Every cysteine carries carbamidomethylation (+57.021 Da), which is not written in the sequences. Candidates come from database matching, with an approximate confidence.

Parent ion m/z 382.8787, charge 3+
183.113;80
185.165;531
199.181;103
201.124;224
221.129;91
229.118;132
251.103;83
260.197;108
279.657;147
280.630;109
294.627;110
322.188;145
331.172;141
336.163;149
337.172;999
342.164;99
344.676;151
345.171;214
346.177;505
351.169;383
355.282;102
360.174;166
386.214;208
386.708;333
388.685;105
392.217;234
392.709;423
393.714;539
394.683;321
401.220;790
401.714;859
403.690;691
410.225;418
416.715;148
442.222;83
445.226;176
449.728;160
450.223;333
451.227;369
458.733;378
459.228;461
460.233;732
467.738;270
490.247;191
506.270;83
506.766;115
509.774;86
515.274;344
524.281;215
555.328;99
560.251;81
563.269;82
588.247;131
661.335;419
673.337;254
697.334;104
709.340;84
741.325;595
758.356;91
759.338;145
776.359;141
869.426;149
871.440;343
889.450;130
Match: VLDLIAHISK plus a calcium ion in place of two protons (+37.947 Da), site not determined [30%]
Identified fragments:
183.113;80 unknown
185.165;531 a2
199.181;103 unknown
201.124;224 unknown
221.129;91 unknown
229.118;132 unknown
251.103;83 unknown
260.197;108 unknown
279.657;147 unknown
280.630;109 unknown
294.627;110 unknown
322.188;145 unknown
331.172;141 unknown
336.163;149 unknown
337.172;999 unknown
342.164;99 unknown
344.676;151 unknown
345.171;214 unknown
346.177;505 unknown
351.169;383 unknown
355.282;102 unknown
360.174;166 unknown
386.214;208 unknown
386.708;333 unknown
388.685;105 unknown
392.217;234 unknown
392.709;423 unknown
393.714;539 unknown
394.683;321 unknown
401.220;790 unknown
401.714;859 unknown
403.690;691 unknown
410.225;418 unknown
416.715;148 unknown
442.222;83 unknown
445.226;176 unknown
449.728;160 unknown
450.223;333 unknown
451.227;369 unknown
458.733;378 y8-H2O(2+)
459.228;461 y8-NH3(2+)
460.233;732 unknown
467.738;270 y8(2+)
490.247;191 unknown
506.270;83 unknown
506.766;115 unknown
509.774;86 unknown
515.274;344 y9-H2O(2+)
524.281;215 y9(2+)
555.328;99 y5
560.251;81 unknown
563.269;82 unknown
588.247;131 unknown
661.335;419 unknown
673.337;254 unknown
697.334;104 unknown
709.340;84 unknown
741.325;595 unknown
758.356;91 unknown
759.338;145 unknown
776.359;141 unknown
869.426;149 unknown
871.440;343 unknown
889.450;130 unknown

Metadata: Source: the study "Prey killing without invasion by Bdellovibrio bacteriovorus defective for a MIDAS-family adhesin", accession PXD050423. The sample: organism: Escherichia coli prey with Bdellovibrio bacteriovorus predator; strain: B. bacteriovorus HD100 Δbd0875 on E. coli S17-1; material: empty bdelloplasts enriched by Percoll gradient; genotype: predator deletion of bd0875 (MIDAS adhesin). The peptides come from proteins digested with trypsin. Peptides were fragmented with HCD and the spectra were recorded on Q Exactive.